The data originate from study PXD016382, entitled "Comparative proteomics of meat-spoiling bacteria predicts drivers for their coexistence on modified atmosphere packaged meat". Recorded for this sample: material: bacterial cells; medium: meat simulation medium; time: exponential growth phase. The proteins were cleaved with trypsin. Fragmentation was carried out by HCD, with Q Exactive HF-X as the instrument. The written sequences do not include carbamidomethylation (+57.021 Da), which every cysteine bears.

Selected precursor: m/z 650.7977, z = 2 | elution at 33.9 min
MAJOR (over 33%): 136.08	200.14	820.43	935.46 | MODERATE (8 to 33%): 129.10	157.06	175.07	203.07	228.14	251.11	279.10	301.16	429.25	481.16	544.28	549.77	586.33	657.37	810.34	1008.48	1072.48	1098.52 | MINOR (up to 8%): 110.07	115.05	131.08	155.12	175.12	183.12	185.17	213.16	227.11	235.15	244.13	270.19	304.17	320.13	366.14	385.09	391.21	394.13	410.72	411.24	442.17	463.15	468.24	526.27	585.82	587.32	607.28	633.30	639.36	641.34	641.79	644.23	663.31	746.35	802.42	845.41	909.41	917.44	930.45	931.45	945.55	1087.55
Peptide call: SDYDYLDKD[-18.0106]GK
Chance of being right: 85%
Mods: dehydration on D9
Chemical formula: C57H81N13O22
Calculated monoisotopic mass: 1299.5619 Da
Precursor mass error: +14.5 ppm
Explained intensity: 64%
Backbone bonds with an ion: 8 of 10
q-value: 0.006
Residues whose order the peaks leave open: D9-K11
Peak annotations:
mz,ion
301.16,y3
429.25,y4
544.28,y5
657.37,y6
820.43,y7
410.72,y7++
935.46,y8
468.24,y8++
1098.52,y9
549.77,y9++
607.28,y10++
203.07,b2
366.14,b3
481.16,b4
644.23,b5
129.10,y1-H2O
411.24,y4-H2O
526.27,y5-H2O
639.36,y6-H2O
802.42,y7-H2O
917.44,y8-H2O
463.15,b4-H2O
175.07,a2
641.79,parent-H2O++
244.13,internal DK
251.11,internal DY-CO
279.10,internal DY
394.13,internal DYD
442.17,internal YDY
136.08,imm(Y)